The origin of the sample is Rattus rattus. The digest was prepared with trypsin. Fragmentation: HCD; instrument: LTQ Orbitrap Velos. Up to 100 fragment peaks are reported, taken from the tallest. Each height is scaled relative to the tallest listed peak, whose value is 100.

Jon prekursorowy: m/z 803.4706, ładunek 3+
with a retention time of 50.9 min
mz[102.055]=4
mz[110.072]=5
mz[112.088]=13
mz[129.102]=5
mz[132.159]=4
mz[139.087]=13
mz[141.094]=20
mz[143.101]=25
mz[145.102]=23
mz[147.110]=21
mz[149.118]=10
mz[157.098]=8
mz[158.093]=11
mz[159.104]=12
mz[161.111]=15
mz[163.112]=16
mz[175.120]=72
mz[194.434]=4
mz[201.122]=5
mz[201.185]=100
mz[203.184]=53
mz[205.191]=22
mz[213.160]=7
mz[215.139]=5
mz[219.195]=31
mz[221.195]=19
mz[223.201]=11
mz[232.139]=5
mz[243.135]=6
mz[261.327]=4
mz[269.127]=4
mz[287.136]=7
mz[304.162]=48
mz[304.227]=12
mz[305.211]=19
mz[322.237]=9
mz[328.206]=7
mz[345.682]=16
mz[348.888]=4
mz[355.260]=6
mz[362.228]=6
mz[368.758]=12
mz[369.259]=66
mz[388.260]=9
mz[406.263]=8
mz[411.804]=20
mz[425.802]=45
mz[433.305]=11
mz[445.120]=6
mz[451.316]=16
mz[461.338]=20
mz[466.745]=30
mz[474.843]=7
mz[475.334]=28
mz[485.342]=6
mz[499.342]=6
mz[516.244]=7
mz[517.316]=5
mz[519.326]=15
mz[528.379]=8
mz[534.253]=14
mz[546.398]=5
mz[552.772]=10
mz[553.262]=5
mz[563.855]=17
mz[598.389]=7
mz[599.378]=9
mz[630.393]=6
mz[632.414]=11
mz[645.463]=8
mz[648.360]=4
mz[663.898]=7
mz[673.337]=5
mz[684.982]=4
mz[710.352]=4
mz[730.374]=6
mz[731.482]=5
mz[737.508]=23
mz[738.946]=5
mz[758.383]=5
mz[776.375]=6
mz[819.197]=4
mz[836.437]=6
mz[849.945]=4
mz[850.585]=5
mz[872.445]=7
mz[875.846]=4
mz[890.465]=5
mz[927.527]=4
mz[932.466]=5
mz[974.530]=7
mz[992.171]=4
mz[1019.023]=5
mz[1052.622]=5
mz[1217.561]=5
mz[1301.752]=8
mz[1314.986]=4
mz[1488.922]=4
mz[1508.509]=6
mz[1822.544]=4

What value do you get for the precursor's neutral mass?
M = (m/z − 1.00728) × 3 = 2407.390 Da.

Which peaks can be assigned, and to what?
175.12 = y1 | 304.16 = y2 | 534.25 = y4 | 345.68 = y5 2+ | 932.47 = y7 | 466.75 = y7 2+ | 552.77 = y9 2+ | 730.37 = y12 2+ | 836.44 = y14 2+ | 737.51 = b1 | 369.26 = b1 2+ | 850.59 = b2 | 425.80 = b2 2+ | 475.33 = b3 2+ | 738.95 = b8 2+ | 158.09 = y1-NH3 | 287.14 = y2-NH3 | 516.24 = y4-H2O | 673.34 = y5-NH3 | 102.06 = Imm-E | 112.09 = Imm-R-NH3 | 305.21 = cleaved tag

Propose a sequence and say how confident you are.
[iTRAQ8plex]-K[iTRAQ8plex]LVIIEGDLERTEER (0.99)

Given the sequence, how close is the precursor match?
The computed m/z is 803.4705; the error is therefore +0.2 ppm.

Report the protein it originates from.
Tropomyosin alpha-3 chain (Tpm3, Q63610, Rattus norvegicus), residues 132 to 146; number of other genes with the same peptide: 1.

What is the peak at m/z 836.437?
The ion y14 2+ accounts for m/z 836.437: the last 14 residues (LVIIEGDLERTEER), charge 2+.

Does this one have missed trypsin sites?
Cleavage did not occur after K1 and R11; the total is 2.